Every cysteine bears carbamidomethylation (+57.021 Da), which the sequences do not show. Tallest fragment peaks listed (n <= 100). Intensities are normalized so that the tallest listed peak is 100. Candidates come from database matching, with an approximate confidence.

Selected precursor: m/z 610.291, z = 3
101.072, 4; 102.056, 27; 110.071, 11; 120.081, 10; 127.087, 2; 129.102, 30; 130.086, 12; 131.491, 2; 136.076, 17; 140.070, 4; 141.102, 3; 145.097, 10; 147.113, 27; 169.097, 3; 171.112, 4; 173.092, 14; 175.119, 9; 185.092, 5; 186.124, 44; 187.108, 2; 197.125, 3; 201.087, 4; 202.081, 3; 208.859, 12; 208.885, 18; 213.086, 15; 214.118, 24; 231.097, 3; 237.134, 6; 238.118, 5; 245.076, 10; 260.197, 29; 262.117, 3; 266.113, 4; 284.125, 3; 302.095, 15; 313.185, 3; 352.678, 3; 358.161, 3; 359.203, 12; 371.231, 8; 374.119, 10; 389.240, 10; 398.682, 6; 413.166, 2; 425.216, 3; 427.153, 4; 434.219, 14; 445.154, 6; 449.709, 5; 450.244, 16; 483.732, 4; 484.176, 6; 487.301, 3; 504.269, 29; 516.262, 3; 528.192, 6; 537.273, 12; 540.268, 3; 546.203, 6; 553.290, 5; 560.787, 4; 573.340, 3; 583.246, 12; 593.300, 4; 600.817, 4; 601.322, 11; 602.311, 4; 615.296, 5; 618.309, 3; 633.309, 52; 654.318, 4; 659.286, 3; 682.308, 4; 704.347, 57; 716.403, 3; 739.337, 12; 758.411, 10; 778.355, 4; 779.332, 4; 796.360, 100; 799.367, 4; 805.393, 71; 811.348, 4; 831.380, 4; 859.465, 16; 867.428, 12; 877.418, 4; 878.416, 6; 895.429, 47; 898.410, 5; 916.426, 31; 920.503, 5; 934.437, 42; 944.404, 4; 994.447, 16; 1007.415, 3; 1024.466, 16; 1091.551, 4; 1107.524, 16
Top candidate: NVVHSSDGVETAEDEIK (high)
Elemental formula: C75H121N21O32
Monoisotopic mass: 1827.8487 Da
Intensity explained: 70%
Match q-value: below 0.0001
Taxon: Liquorilactobacillus hordei
Neutral mass: 1827.851 Da
Peaks accounted for: b8 (796.360), y7 (805.393), y6 (704.347), y5 (633.309), b9 (895.429), a2 (186.124), y8 (934.437), y8-H2O (916.426), y1-H2O (129.102), y4 (504.269), y2 (260.197), E immonium (102.056), y1 (147.113), b2 (214.118), b10 (1024.466), b4 (450.244), ET-H2O internal (213.086), TA internal (173.092), b7 (739.337), a9 (867.428), b5 (537.273), y1-NH3 (130.086), H immonium (110.071), y3 (389.240), TA-CO internal (145.097), EDE internal (374.119), ED internal (245.076), y3-H2O (371.231), VH internal (237.134), b8 2+ (398.682), AEDE internal (445.154), y5-H2O (615.296), b8-NH3 (779.332), AE internal (201.087), y15-H2O 2+ (799.367), b8-H2O (778.355), b9-H2O (877.418), b3 (313.185), y6 2+ (352.678), DEI internal (358.161), ET internal (231.097)

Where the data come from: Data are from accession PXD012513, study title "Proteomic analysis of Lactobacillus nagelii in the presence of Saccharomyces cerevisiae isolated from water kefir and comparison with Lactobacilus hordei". Enzyme used for proteolysis: trypsin. MS2 spectra: HCD, acquired on Q Exactive HF.